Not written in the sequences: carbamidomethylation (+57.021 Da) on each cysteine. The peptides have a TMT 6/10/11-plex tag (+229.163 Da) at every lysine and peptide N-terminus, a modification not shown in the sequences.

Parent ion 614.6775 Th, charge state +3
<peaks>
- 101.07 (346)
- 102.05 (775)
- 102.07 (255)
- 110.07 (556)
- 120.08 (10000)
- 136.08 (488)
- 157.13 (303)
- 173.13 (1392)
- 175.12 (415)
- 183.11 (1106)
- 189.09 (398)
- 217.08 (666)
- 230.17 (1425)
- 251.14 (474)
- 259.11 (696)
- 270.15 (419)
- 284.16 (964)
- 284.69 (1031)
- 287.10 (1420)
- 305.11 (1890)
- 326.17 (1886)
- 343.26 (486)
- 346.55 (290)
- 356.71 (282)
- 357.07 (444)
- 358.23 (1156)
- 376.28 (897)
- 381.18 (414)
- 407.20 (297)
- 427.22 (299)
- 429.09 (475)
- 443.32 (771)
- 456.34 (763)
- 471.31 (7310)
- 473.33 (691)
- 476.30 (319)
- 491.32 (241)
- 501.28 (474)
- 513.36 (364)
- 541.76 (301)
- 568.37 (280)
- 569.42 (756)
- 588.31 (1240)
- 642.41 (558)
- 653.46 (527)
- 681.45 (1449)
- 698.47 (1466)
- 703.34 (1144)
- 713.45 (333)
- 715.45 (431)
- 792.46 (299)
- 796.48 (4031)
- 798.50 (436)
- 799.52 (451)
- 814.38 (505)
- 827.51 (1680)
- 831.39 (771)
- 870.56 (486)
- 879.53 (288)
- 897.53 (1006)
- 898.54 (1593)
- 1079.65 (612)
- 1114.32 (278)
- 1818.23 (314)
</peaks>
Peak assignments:
175.12  y1
501.28  y4
251.14  y4^2
588.31  y5
703.34  y6
831.39  y7
343.26  b1
456.34  b2
569.42  b3
698.47  b4
827.51  b5
898.54  b6
407.20  y7-H2O^2
101.07  imm Q
102.05  imm E
230.17  tag ion
Proposed peptide: LLLEEALQDSPQTR [0.99]
PTMs: only the fixed ones
Calculated mass: 1841.0097 Da
Organism: Rattus norvegicus

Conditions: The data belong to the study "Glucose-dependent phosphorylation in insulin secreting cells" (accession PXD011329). Taxonomy: Rattus norvegicus. The sample: strain: INS-1E; material: cell lysate; medium: Krebs-Ringer bicarbonate HEPES buffer; multiplexed conditions: high glucose 16.7 mM and low glucose 2.5 mM at 5, 30 and 60 min. Digestion protease: trypsin. Spectra from LTQ Orbitrap Elite.